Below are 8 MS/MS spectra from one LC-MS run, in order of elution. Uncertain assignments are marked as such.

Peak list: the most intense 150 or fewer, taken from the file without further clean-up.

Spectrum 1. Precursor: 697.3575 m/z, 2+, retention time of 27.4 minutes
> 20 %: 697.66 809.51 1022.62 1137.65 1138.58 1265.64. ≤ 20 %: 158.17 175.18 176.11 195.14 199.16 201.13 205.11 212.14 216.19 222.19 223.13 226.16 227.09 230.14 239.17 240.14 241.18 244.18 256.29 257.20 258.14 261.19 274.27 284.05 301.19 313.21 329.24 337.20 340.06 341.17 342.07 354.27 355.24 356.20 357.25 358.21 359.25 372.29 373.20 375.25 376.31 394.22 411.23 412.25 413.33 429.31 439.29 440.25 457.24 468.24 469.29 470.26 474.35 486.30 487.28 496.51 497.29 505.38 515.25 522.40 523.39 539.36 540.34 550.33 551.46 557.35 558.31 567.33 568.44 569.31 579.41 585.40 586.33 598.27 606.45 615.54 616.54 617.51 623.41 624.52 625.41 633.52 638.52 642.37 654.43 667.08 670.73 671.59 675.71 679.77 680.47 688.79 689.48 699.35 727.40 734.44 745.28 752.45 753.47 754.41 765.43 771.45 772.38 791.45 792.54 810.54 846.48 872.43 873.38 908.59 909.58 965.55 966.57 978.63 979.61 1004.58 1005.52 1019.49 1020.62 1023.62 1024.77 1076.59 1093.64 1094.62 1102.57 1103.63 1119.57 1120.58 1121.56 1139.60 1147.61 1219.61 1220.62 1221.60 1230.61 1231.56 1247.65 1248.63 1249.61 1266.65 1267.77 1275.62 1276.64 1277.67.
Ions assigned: 1137.65 y11, 1022.62 y10, 1265.64 y12, 1138.58 y11 iso1, 809.51 y7, 688.79 p-H2O++, 1023.62 y10 iso1, 1266.65 y12 iso1, 1248.63 y12-NH3, 810.54 y7 iso1, 623.41 y5, 965.55 y9, 240.14 b2-NH3, 372.29 b3, 908.59 y8, 1249.61 y12-NH3 iso1, 175.18 y1, 239.17 b2-H2O, 585.40 b6, 1247.65 y12-H2O, 752.45 y6, 966.57 y9 iso1, 412.25 b4-NH3, 375.25 y3, 557.35 a6, 633.52 y12++, 522.40 y4, 909.58 y8 iso1, 358.21 y3-NH3, 355.24 b3-NH3, 1119.57 y11-H2O, 429.31 b4, 771.45 b8, 354.27 b3-H2O, 274.27 y2, 486.30 b5, 1102.57 b11-H2O, 568.44 b6-NH3, 1019.49 b10, 792.54 y7-NH3, 586.33 b6 iso1, 772.38 b8 iso1, 523.39 y4 iso1, 373.20 b3 iso1, 487.28 b5 iso1, 376.31 y3 iso1, 1020.62 b10 iso1, 359.25 y3-NH3 iso1, 569.31 b6-NH3 iso1, 413.33 b4-NH3 iso1, 356.20 b3-NH3 iso1
Leading candidate: KQN[Deamidated]GGVGETFTVR (confident)

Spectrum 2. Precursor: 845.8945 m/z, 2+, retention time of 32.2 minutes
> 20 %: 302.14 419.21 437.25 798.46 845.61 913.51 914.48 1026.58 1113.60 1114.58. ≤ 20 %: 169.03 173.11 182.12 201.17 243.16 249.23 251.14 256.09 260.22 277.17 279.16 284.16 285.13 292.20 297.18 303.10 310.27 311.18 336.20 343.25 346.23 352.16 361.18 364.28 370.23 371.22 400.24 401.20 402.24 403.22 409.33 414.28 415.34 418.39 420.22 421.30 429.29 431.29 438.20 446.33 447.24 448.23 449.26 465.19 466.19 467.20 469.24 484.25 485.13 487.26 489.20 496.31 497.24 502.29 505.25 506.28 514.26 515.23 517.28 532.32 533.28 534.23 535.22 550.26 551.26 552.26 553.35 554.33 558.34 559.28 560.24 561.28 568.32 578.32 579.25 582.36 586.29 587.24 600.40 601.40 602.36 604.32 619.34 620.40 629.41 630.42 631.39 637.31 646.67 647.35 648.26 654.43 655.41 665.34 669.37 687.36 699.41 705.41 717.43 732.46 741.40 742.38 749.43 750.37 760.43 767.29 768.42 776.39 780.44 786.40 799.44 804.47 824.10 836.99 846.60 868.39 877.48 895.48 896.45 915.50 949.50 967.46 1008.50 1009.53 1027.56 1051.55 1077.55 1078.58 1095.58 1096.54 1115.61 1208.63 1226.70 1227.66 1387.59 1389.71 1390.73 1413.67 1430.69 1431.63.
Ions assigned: 1113.60 y11, 913.51 y9, 1114.58 y11 iso1, 798.46 y8, 302.14 b3, 1026.58 y10, 437.25 a4, 914.48 y9 iso1, 1226.70 y12, 284.16 b3-H2O, 465.19 b4, 550.26 a5, 1027.56 y10 iso1, 447.24 b4-H2O, 1095.58 y11-H2O, 1227.66 y12 iso1, 799.44 y8 iso1, 553.35 y5, 310.27 y2, 741.40 y7, 654.43 y6, 647.35 b6-H2O, 836.99 p-H2O++, 896.45 y9-NH3, 895.48 y9-H2O, 496.31 y4, 466.19 b4 iso1, 578.32 b5, 409.33 y3, 560.24 b5-H2O, 665.34 b6, 742.38 y7 iso1, 1208.63 y12-H2O, 655.41 y6 iso1, 1389.71 y13, 448.23 b4-H2O iso1, 648.26 b6-H2O iso1, 750.37 a7, 1008.50 y10-H2O, 760.43 b7-H2O, 554.33 y5 iso1, 579.25 b5 iso1, 1390.73 y13 iso1, 497.24 y4 iso1
Leading candidate: EGDYISLN[Deamidated]GSTGSVYK (fairly confident)

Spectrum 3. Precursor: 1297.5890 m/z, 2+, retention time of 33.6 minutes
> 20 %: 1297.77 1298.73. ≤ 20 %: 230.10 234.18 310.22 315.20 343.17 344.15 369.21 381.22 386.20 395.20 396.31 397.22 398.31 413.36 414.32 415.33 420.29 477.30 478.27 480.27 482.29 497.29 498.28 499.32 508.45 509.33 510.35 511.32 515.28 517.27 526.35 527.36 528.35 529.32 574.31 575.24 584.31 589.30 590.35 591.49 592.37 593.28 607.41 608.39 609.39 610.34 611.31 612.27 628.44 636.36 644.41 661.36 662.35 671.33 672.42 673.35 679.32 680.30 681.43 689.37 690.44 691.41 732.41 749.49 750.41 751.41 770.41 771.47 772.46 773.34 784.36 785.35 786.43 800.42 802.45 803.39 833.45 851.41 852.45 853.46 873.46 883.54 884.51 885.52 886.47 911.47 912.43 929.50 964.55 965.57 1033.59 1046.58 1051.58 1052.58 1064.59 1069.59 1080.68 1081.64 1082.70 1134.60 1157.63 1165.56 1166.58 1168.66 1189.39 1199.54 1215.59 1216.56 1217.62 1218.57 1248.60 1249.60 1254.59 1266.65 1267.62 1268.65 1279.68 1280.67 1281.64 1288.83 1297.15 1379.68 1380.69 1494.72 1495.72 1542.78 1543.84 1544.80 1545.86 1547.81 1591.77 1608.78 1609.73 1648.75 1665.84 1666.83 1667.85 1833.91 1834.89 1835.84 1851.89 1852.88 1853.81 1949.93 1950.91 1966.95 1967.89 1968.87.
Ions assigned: 851.41 y9, 679.32 y7, 414.32 b4, 592.37 y6, 343.17 b3, 750.41 y8, 230.10 b2, 477.30 y5, 1266.65 y13, 1665.84 y17, 1051.58 y11, 527.36 b5, 1851.89 y19, 1165.56 y12, 852.45 y9 iso1, 964.55 y10, 1267.62 y13 iso1, 1666.83 y17 iso1, 680.30 y7 iso1, 1852.88 y19 iso1, 751.41 y8 iso1, 1379.68 y14, 1166.58 y12 iso1, 593.28 y6 iso1, 1967.89 y20 iso1, 690.44 y14++, 1966.95 y20, 1052.58 y11 iso1, 499.32 a5, 415.33 b4 iso1, 510.35 b5-NH3, 628.44 b6, 397.22 b4-NH3, 1380.69 y14 iso1, 528.35 b5 iso1, 1494.72 y15, 965.57 y10 iso1, 315.20 a3, 234.18 y2, 478.27 y5 iso1, 574.31 y6-H2O, 1495.72 y15 iso1, 661.36 y7-H2O, 420.29 y4, 1033.59 y11-H2O, 509.33 b5-H2O, 1249.60 y13-NH3, 732.41 y8-H2O, 1949.93 y20-NH3, 1648.75 y17-NH3, 912.43 b9-NH3, 1608.78 y16, 1248.60 y13-H2O, 1215.59 b12, 929.50 b9, 1833.91 y19-H2O, 800.42 b8, 911.47 b9-H2O, 1591.77 y16-NH3, 1288.83 p-H2O++, 386.20 a4, 1609.73 y16 iso1, 1950.91 y20-NH3 iso1, 511.32 b5-NH3 iso1, 1216.56 b12 iso1
Leading candidate: DNIALTDGEGNDLTNSLTASN[Deamidated]GGESK (fairly confident)

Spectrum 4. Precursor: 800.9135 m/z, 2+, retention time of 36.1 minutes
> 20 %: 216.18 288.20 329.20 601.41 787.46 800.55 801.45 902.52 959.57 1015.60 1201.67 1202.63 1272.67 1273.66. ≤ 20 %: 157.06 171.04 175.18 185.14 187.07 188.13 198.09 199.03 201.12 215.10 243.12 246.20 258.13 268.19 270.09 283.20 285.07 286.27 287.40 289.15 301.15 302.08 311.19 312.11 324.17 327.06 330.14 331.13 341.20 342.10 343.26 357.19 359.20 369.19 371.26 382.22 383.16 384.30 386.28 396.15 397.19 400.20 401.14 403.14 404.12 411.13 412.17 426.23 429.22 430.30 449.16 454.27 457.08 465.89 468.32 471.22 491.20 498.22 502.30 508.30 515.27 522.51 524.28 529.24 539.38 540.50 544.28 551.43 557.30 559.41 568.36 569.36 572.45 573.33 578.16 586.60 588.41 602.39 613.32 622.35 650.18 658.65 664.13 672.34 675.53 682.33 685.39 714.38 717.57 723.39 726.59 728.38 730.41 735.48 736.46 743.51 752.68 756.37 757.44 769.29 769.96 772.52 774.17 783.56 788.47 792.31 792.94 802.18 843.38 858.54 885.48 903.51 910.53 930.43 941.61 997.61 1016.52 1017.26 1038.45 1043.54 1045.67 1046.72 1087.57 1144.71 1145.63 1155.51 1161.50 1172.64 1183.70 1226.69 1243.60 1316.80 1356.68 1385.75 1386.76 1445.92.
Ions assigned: 1201.67 y11, 1272.67 y12, 288.20 y2, 787.46 y7, 1015.60 y9, 902.52 y8, 1273.66 y12 iso1, 1202.63 y11 iso1, 216.18 b2, 329.20 b3, 601.41 y5, 1016.52 y9 iso1, 903.51 y8 iso1, 311.19 b3-H2O, 1385.75 y13, 1144.71 y10, 788.47 y7 iso1, 188.13 a2, 198.09 b2-H2O, 301.15 a3, 400.20 b4, 175.18 y1, 1386.76 y13 iso1, 403.14 y3, 502.30 y4, 1145.63 y10 iso1, 569.36 b6-NH3, 1183.70 y11-H2O, 602.39 y5 iso1, 383.16 b4-NH3, 568.36 b6-H2O, 730.41 y6, 382.22 b4-H2O, 997.61 y9-H2O, 386.28 y3-NH3, 885.48 y8-NH3
Leading candidate: NTLAGELN[Deamidated]GEVVDIR (fairly confident)

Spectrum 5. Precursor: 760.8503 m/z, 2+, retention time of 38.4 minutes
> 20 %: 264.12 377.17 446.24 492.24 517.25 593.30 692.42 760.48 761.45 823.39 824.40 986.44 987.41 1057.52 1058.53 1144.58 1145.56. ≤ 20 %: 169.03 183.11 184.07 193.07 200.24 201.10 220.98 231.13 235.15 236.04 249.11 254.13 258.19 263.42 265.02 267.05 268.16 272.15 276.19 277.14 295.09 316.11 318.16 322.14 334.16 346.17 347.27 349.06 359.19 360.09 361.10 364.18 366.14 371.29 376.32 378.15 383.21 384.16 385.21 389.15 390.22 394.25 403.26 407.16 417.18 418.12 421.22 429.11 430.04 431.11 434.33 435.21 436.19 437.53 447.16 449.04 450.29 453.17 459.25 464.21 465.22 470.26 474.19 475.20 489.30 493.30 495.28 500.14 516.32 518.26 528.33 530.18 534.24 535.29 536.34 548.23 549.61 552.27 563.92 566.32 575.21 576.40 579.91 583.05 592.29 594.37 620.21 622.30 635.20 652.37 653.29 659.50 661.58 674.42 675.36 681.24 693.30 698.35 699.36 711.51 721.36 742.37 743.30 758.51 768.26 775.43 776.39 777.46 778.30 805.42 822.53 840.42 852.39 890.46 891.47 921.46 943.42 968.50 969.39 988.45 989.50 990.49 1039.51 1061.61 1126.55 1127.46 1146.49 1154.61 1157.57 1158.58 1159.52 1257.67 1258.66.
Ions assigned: 1144.58 y10, 264.12 b2, 986.44 y8, 377.17 b3 or y3, 593.30 y5, 1145.56 y10 iso1, 446.24 b4-H2O, 1057.52 y9, 823.39 y7, 517.25 b5-H2O, 987.41 y8 iso1, 692.42 y6, 492.24 y4, 1058.53 y9 iso1, 824.40 y7 iso1, 1257.67 y11, 535.29 b5, 349.06 a3, 447.16 b4-H2O iso1, 1126.55 b10-H2O or y10-H2O, 693.30 y6 iso1, 464.21 b4, 698.35 b6, 594.37 y5 iso1, 518.26 b5-H2O iso1, 493.30 y4 iso1, 1258.66 y11 iso1, 968.50 y8-H2O, 258.19 y2-H2O, 276.19 y2, 699.36 b6 iso1, 465.22 b4 iso1, 805.42 y7-H2O, 474.19 y4-H2O, 536.34 b5 iso1, 1039.51 y9-H2O
Leading candidate: [Carbamyl]-GYLSAYMVTDTEK (fairly confident)

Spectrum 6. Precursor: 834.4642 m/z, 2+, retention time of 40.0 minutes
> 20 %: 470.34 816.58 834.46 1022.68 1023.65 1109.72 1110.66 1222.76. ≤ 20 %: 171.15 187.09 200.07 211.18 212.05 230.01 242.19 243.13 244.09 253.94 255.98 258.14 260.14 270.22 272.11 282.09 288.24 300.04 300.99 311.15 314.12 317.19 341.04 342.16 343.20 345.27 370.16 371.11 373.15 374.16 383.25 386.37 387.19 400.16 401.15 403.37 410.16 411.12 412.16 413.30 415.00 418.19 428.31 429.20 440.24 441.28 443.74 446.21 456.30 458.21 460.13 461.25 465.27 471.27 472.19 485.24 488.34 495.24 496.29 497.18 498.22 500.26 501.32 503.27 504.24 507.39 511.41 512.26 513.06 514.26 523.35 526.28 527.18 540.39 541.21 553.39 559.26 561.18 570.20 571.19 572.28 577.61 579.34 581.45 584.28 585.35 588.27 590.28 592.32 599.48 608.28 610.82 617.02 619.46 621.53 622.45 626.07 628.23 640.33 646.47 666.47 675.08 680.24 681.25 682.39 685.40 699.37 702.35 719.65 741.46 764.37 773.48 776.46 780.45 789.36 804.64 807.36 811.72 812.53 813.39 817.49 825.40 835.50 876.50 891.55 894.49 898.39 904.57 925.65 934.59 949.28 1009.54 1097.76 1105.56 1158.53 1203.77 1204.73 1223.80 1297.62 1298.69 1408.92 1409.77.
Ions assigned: 1022.68 y9, 470.34 y4, 1109.72 y10, 1023.65 y9 iso1, 1110.66 y10 iso1, 1222.76 y11, 446.21 b5, 471.27 y4 iso1, 1223.80 y11 iso1, 541.21 b6-H2O, 585.35 y5, 699.37 y6, 812.53 y7, 171.15 b2-H2O, 925.65 y8, 243.13 y2-NH3 or b3-NH3, 317.19 b4, 646.47 b7, 418.19 a5, 559.26 b6, 682.39 y6-NH3, 813.39 y7 iso1, 628.23 b7-H2O
Leading candidate: STAGELSPLLNDPLLK (confident)

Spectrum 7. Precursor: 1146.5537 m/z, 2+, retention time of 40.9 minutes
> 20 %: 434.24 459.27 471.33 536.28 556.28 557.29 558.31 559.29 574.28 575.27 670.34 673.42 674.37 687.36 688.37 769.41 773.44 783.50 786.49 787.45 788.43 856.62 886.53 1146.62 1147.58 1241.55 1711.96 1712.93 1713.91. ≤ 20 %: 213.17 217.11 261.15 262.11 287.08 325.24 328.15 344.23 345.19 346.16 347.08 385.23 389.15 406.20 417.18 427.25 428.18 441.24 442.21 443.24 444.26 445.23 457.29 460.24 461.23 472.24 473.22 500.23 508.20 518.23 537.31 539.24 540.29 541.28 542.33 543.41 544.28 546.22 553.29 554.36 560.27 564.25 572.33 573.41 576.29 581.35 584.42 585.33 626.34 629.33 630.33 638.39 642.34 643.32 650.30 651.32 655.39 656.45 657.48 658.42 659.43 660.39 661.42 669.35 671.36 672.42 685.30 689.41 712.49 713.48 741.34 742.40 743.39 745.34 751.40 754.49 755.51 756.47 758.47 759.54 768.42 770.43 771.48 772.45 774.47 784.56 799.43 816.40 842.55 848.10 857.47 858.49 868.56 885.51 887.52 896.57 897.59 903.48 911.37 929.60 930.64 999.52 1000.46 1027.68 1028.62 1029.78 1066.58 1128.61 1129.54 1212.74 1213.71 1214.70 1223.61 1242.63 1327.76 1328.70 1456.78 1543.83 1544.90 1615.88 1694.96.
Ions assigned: 471.33 y4, 1711.96 y17, 1712.93 y17 iso1, 783.50 y8, 856.62 y17++, 434.24 b4, 261.15 y2, 712.49 y7, 655.39 y6, 553.29 a5, 287.08 b3, 584.42 y5, 472.24 y4 iso1, 784.56 y8 iso1, 772.45 y15++, 406.20 a4, 564.25 b5-NH3, 581.35 b5, 896.57 y9, 1212.74 y12, 417.18 b4-NH3, 1543.83 y15, 1027.68 y10, 1327.76 y13, 1544.90 y15 iso1, 585.33 y5 iso1, 650.30 a6, 1456.78 y14, 713.48 y7 iso1, 638.39 y6-NH3, 1694.96 y17-NH3, 1328.70 y13 iso1, 1028.62 y10 iso1
Leading candidate: N[Deamidated]GNFFPASEDGQMIAGALPINK (leaning); else NGN[Deamidated]FFPASEDGQMIAGALPINK (doubtful)

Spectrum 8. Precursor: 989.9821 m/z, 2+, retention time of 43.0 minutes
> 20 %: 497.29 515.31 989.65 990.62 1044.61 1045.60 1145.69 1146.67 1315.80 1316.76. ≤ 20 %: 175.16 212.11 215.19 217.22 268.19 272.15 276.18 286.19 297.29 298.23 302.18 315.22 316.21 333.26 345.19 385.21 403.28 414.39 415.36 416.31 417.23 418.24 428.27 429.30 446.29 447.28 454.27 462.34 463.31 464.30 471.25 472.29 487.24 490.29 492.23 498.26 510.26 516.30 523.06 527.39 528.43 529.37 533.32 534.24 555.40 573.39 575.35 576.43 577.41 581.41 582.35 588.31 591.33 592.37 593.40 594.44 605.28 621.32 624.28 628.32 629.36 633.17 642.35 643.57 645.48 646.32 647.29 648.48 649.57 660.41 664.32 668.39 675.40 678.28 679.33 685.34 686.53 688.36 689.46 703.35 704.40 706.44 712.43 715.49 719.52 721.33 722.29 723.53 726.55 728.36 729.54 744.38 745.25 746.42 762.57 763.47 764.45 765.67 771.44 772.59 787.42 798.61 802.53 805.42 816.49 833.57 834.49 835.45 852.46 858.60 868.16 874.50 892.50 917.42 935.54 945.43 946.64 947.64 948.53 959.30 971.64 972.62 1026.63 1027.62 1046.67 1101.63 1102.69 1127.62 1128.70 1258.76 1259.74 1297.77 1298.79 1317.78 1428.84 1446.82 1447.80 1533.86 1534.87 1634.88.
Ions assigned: 1044.61 y10, 1145.69 y11, 1315.80 y13, 1045.60 y10 iso1, 1316.76 y13 iso1, 515.31 b5-H2O, 1146.67 y11 iso1, 721.33 b7, 1446.82 y14, 763.47 y7, 834.49 y8 or b8, 446.29 b4, 345.19 b3, 1258.76 y12, 1533.86 y15, 646.32 b6-H2O, 464.30 y4, 315.22 y3-H2O, 1447.80 y14 iso1, 428.27 b4-H2O, 1259.74 y12 iso1, 703.35 b7-H2O, 1534.87 y15 iso1, 593.40 y5, 722.29 b7 iso1, 764.45 y7 iso1, 533.32 b5, 706.44 y6, 212.11 b2-H2O, 1297.77 y13-H2O, 1027.62 y10-NH3, 333.26 y3, 704.40 b7-H2O iso1, 575.35 y5-H2O, 664.32 b6, 647.29 b6-H2O iso1, 935.54 b9, 1026.63 y10-H2O, 746.42 y7-NH3, 175.16 y1, 534.24 b5 iso1, 917.42 b9-H2O, 1634.88 y16, 429.30 b4-H2O iso1, 594.44 y5 iso1
Leading candidate: [Carbamyl]-SVDTSMGLTPLAGLEMGTR (fairly confident)

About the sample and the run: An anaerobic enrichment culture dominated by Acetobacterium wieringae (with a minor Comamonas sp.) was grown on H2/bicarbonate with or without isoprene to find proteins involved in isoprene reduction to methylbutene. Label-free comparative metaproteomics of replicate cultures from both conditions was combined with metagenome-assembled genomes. Sample conditions: organism: enrichment culture (Acetobacterium wieringae and Comamonas sp.); material: cells; medium: H2/bicarbonate minimal medium; treatment: no isoprene; time: 10 days. Proteolysis: trypsin. Instrument: Orbitrap Fusion Lumos (fragmentation by HCD). MS2 resolution: low (0.5 m/z tolerance).